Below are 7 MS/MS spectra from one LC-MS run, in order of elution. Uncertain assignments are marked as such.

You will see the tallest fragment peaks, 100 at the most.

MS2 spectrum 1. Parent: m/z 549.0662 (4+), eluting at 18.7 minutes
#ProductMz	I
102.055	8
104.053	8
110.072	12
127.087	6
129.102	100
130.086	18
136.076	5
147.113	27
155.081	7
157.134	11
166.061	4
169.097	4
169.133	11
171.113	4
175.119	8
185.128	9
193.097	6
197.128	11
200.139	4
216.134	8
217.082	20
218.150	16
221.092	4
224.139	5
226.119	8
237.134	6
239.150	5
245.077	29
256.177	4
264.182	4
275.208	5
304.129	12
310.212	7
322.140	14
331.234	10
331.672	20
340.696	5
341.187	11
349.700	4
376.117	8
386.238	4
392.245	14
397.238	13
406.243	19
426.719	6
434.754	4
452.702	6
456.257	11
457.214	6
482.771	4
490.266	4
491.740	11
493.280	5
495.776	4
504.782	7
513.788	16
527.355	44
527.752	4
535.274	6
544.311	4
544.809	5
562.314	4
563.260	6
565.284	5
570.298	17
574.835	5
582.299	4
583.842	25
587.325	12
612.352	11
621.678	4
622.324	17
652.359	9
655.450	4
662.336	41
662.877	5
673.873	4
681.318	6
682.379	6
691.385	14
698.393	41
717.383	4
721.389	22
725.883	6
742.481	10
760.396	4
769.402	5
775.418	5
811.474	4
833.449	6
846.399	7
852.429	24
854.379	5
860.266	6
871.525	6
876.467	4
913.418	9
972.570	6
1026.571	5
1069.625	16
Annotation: E immonium at 102.055, int GP-28 at 127.087, y1-18 at 129.102, y1-17 at 130.086, y1 at 147.113, int GP at 155.081, int IA-28 at 157.134, int PV-28 at 169.133, int IG at 171.113, int IA at 185.128, int PV at 197.128, y2-18 at 200.139, int SK at 216.134, int ES at 217.082, y2 at 218.150, b2-17 at 239.150, b2 at 256.177, y5^2 at 264.182, int PVI at 310.212, y3 at 331.234, b6-18^2 at 340.696, b6-17^2 at 341.187, b6^2 at 349.700, b7-18^2 at 397.238, b7^2 at 406.243, b8^2 at 434.754, b4 at 456.257, b10-18^2 at 504.782, b10^2 at 513.788, y5 at 527.355, parent-18^4 at 544.311, b11^2 at 562.314, b5 at 570.298, y11-18^2 at 574.835, y11^2 at 583.842, y12^2 at 612.352, b13-18^2 at 652.359, y6 at 655.450, y13^2 at 662.877, y14-18^2 at 682.379, y14^2 at 691.385, b6 at 698.393, b14^2 at 725.883, y7 at 742.481, b15-18^2 at 760.396, b15^2 at 769.402, b7 at 811.474, b16^2 at 833.449, y8 at 871.525, y9 at 972.570, b10 at 1026.571, y10 at 1069.625
Candidate: VRAENKIGTGPPTESKPVIAK isolated at M+1 [confident]
Matched intensity: 60%

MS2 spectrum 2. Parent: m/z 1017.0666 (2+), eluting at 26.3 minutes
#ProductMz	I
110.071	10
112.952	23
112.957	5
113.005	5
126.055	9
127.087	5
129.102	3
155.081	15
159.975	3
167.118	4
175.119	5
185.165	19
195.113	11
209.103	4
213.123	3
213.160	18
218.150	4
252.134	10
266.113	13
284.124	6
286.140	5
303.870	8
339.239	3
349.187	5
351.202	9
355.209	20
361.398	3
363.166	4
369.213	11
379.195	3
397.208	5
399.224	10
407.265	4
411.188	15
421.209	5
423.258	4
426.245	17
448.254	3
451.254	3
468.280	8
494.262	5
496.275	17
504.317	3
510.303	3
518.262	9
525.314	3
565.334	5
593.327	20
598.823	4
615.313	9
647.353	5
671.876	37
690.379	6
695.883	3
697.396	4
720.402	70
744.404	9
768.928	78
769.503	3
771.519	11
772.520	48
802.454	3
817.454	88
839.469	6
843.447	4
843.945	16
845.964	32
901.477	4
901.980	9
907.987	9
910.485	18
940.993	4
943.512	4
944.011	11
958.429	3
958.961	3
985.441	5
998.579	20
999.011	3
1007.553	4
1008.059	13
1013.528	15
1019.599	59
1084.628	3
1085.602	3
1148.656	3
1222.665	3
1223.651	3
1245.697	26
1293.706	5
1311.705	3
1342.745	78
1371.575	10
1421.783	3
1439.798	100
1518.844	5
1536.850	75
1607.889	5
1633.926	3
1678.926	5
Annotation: H immonium at 110.071, int GP-28 at 127.087, y1-18 at 129.102, int GP at 155.081, int PP-28 at 167.118, a2 at 185.165, int PP at 195.113, int AH at 209.103, b2 at 213.160, y2 at 218.150, int GPP at 252.134, int EGP-18 at 266.113, int EGP at 284.124, int VEG at 286.140, int GPPP at 349.187, y3 at 355.209, b4 at 399.224, int PPPE at 421.209, y4 at 426.245, a5 at 468.280, b5 at 496.275, y10^2 at 510.303, int PPPPE at 518.262, y5 at 525.314, a6 at 565.334, b6 at 593.327, int PPPPPE at 615.313, y13^2 at 671.876, b7 at 690.379, y7 at 697.396, y14^2 at 720.402, y15^2 at 768.928, y16^2 at 817.454, b17^2 at 839.469, y17^2 at 845.964, y18-18^2 at 901.477, y18-17^2 at 901.980, b18^2 at 907.987, y18^2 at 910.485, b19^2 at 943.512, b19^2 M+1 at 944.011, parent-18^2 at 1007.553, parent-17^2 at 1008.059, b10 at 1013.528, y10 at 1019.599, y12 at 1245.697, y13 at 1342.745, y14-18 at 1421.783, y14 at 1439.798, y15-18 at 1518.844, y15 at 1536.850
Candidate: LVEGPPPPPEPPKTAVAHAK isolated at M+1 [confident]
Matched intensity: 76%

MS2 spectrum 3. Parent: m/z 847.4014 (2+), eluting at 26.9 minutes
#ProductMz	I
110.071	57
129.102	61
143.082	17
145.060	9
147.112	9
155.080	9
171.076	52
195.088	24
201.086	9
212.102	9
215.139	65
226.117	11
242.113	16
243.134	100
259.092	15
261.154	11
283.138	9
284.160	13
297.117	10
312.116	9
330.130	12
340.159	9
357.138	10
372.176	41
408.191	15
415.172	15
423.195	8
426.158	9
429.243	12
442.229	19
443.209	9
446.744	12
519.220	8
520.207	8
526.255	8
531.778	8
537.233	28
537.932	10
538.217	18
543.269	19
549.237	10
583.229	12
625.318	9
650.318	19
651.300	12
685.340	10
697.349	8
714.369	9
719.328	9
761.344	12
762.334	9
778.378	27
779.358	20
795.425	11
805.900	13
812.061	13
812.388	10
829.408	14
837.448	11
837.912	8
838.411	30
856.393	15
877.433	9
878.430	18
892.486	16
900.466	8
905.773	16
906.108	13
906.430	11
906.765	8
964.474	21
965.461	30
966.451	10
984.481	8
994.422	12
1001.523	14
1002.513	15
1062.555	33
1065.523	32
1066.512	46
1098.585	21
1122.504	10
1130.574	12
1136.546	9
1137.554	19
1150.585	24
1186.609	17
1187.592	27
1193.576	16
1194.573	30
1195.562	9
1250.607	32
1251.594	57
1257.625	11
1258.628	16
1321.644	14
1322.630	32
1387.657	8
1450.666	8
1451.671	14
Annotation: y1-18 at 129.102, y1 at 147.112, a2 at 215.139, b2 at 243.134, y2 at 261.154, int EEA at 330.130, b3 at 372.176, y3 at 408.191, b4 at 443.209, y4-18 at 519.220, y4-17 at 520.207, y4 at 537.233, y5 at 650.318, y6-18 at 761.344, y6-17 at 762.334, y6 at 779.358, parent-18^2 at 838.411, y7 at 878.430, y8 at 965.461, y9-64 at 1002.513, y9 at 1066.512, y11-64 at 1130.574, y10 at 1137.554, y12-64 at 1187.592, y11 at 1194.573, y12 at 1251.594, y13-64 at 1258.628, y13 at 1322.630, y14 at 1451.671
Candidate: LEEAGGATSVQ[+0.9840]IEM[+15.9949]NK [fairly confident]
Matched intensity: 43%

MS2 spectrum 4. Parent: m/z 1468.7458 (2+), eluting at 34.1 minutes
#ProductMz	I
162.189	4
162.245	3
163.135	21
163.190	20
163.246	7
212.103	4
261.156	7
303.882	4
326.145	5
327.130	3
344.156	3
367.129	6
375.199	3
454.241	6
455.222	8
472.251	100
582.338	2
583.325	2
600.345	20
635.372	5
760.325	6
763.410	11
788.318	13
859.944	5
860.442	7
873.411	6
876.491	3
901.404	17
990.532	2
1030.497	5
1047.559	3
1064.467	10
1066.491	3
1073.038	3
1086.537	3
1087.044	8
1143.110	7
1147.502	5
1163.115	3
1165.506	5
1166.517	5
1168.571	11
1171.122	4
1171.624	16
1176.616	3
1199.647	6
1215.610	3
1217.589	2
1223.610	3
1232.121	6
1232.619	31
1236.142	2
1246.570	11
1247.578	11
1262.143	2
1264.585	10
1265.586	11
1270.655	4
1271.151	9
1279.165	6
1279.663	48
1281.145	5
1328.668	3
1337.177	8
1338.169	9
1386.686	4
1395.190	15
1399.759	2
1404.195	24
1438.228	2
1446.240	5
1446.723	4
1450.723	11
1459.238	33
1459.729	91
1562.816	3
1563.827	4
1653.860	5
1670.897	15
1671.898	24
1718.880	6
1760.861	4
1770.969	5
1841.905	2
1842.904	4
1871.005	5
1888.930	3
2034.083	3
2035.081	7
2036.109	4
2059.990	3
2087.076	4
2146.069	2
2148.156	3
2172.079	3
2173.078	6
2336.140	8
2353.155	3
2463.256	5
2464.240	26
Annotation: int PN at 212.103, y2 at 261.156, int PNN at 326.145, y3 at 375.199, y4-18 at 454.241, y4-17 at 455.222, y4 at 472.251, y5-17 at 583.325, y5 at 600.345, y6 at 763.410, b7 at 788.318, a8 at 873.411, y7 at 876.491, b8 at 901.404, y8 at 990.532, b18^2 at 1030.497, y9 at 1047.559, b9 at 1064.467, b19^2 at 1087.044, y19^2 at 1143.110, b10-18 at 1147.502, y20-17^2 at 1163.115, b10 at 1165.506, b10 M+1 at 1166.517, b20^2 at 1168.571, y20^2 at 1171.624, y10 at 1176.616, b21-18^2 at 1223.610, b21^2 at 1232.619, y21^2 at 1236.142, b11-18 at 1246.570, b11-18 M+1 at 1247.578, b11 at 1264.585, b11 M+1 at 1265.586, y22-18^2 at 1270.655, y22-17^2 at 1271.151, y22^2 at 1279.663, b22^2 at 1281.145, y23-17^2 at 1328.668, y23^2 at 1337.177, b23^2 at 1338.169, y24^2 at 1386.686, b24^2 at 1395.190, parent-18^2 at 1459.238, parent-17^2 at 1459.729, y14-18 at 1653.860, y14 at 1671.898, y15 at 1770.969, b16 at 1888.930, y17 at 2035.081, b18 at 2059.990, y18 at 2148.156, b19 at 2173.078, b20 at 2336.140, b21 at 2464.240
Candidate: YVDSEGHLYTVPIREQ[+0.9840]GNIYKPNNK isolated at M+1 [fairly confident]
Matched intensity: 73%

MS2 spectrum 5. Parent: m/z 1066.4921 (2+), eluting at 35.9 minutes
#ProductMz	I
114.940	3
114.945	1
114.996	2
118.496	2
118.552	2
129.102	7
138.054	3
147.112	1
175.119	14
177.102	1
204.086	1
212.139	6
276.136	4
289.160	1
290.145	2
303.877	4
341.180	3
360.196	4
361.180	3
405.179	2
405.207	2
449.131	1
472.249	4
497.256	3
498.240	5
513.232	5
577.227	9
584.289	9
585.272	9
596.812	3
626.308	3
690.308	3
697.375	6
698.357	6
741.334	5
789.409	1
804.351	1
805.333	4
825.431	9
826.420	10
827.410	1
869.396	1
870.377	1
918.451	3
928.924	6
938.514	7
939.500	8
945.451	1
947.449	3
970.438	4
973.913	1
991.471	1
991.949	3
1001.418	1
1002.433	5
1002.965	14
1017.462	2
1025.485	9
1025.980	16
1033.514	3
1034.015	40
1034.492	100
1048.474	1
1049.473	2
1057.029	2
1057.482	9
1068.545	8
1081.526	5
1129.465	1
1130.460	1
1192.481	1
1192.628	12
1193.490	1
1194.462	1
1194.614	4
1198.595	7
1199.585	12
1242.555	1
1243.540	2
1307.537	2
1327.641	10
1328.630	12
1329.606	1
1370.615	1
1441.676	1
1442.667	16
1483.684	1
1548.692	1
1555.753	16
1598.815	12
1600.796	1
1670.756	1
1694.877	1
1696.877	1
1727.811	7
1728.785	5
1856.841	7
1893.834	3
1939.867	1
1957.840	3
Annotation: y1 at 175.119, b2-64 at 212.139, b2 at 276.136, y2 at 289.160, b3-64 at 341.180, y3 at 360.196, b3 at 405.179, int M[+15.9949]EGD at 449.131, y4 at 497.256, b5-64 at 513.232, b5 at 577.227, y5 at 584.289, b6-64 at 626.308, b6 at 690.308, y6 at 697.375, b7-64 at 741.334, b7 at 805.333, y7 at 825.431, b8-64 at 870.377, y16^2 at 928.924, y8 at 938.514, b17-18^2 at 970.438, b9-64 at 1001.418, y17^2 at 1002.433, parent-64^2 at 1034.492, parent-18^2 at 1057.482, b10-64 at 1130.460, b10 at 1194.462, y10 at 1198.595, b11-64 at 1243.540, b11 at 1307.537, y11 at 1327.641, y12 at 1442.667, b13 at 1548.692, y13 at 1555.753, y14 at 1670.756, y15 at 1727.811, y16 at 1856.841, b17-18 at 1939.867, b17 at 1957.840
Candidate: KM[+15.9949]EGDLN[+0.9840]EMEIQLSHANR [tentative]; or KM[+15.9949]EGDLNEMEIQ[+0.9840]LSHANR [doubtful]; or KM[+15.9949]EGDLNEMEIQLSHAN[+0.9840]R [doubtful]

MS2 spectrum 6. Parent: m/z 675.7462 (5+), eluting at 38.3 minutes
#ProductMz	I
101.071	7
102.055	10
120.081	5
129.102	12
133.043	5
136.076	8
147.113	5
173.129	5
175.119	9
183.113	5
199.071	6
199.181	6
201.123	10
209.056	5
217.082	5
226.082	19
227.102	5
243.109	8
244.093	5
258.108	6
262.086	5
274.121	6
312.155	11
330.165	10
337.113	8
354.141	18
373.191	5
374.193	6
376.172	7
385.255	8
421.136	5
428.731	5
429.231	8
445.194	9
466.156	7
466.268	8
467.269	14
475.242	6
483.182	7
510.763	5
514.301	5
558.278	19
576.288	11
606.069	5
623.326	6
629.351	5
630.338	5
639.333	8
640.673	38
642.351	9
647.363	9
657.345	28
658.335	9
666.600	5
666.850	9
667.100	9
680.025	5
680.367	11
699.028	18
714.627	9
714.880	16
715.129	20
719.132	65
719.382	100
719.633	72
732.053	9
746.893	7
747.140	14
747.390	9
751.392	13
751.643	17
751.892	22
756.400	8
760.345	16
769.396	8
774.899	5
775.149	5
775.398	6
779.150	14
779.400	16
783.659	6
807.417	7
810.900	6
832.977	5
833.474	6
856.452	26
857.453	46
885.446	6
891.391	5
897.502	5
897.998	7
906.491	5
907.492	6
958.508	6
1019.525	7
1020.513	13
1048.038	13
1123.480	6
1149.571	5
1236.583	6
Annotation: Q immonium at 101.071, a1 at 102.055, y1 at 175.119, b2-18 at 226.082, b2 at 244.093, b3-18 at 354.141, y3 at 385.255, b4-18 at 483.182, y4 at 514.301, y5 at 642.351, y17^3 at 680.025, y18^3 at 699.028, y19^3 at 732.053, y6 at 756.400, y21^3 at 807.417, y14^2 at 832.977, y14^2 M+1 at 833.474, y7 at 885.446, y15^2 at 897.502, y15^2 M+1 at 897.998, y25^3 at 958.508, y17^2 at 1019.525, y18^2 at 1048.038
Candidate: ENQEPLRSPEVGDEEALRPLTKENQEPLR isolated at M+1 [confident]
Matched intensity: 17%

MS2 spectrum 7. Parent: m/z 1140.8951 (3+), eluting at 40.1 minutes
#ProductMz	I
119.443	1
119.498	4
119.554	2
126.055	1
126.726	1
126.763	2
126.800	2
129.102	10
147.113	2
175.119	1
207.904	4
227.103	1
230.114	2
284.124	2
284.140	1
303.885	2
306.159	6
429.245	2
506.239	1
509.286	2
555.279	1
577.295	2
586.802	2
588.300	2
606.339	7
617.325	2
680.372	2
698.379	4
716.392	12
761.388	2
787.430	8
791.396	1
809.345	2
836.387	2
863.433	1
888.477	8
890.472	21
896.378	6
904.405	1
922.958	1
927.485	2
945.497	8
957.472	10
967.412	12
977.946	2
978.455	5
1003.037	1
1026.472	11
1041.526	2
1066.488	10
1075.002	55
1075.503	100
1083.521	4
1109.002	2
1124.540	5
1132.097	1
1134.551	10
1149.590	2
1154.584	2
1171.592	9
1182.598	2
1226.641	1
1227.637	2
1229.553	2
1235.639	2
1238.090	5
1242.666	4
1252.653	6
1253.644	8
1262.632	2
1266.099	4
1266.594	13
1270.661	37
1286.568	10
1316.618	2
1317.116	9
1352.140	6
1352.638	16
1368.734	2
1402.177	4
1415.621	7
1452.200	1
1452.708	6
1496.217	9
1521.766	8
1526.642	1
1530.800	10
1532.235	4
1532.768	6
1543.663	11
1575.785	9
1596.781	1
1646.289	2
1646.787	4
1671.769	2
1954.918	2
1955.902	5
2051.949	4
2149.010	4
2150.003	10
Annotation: y1 at 175.119, int PE at 227.103, int TQ at 230.114, int GPE at 284.124, int PW at 284.140, y2 at 306.159, b4 at 429.245, y4 at 506.239, int PPWK at 509.286, b12-18^2 at 577.295, int PPPWK at 606.339, b6 at 617.325, b7-18 at 698.379, b7 at 716.392, b8 at 787.430, y7 at 809.345, y15^2 at 836.387, b9 at 888.477, y8 at 896.378, b10-18 at 927.485, b10 at 945.497, y9 at 967.412, y17^2 at 977.946, y17^2 M+1 at 978.455, y18^2 at 1026.472, y10 at 1066.488, y19^2 at 1075.002, y19^2 M+1 at 1075.503, y20^2 at 1124.540, parent-17^3 at 1134.551, b12-17 at 1154.584, b12 at 1171.592, b23^2 at 1226.641, y11 at 1229.553, a13 at 1242.666, b13-18 at 1252.653, b13-17 at 1253.644, y23^2 at 1266.099, y23^2 M+1 at 1266.594, b13 at 1270.661, y12 at 1286.568, y24^2 at 1316.618, y24^2 M+1 at 1317.116, y25^2 at 1352.140, y25^2 M+1 at 1352.638, y13 at 1415.621, y27^2 at 1452.200, y27^2 M+1 at 1452.708, y14-17 at 1526.642, y14 at 1543.663, y15 at 1671.769, y17 at 1954.918, y18 at 2051.949, y19 at 2149.010, y19 M+1 at 2150.003
Candidate: KTQASTVATGPEVPPPWKQEGYVASSSEAEMR isolated at M+2 [confident]
Matched intensity: 74%

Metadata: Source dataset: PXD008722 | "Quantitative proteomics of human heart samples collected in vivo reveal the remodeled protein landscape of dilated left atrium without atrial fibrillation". The specimen is from Homo sapiens. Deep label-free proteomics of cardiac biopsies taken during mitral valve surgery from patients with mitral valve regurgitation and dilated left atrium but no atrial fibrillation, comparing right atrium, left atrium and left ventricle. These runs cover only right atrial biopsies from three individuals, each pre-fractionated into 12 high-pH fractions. Sample conditions: material: right atrium biopsy; clinical group: mitral valve regurgitation; fraction: 10. The enzyme used for digestion was trypsin. Note that the data were acquired on Q Exactive with HCD fragmentation.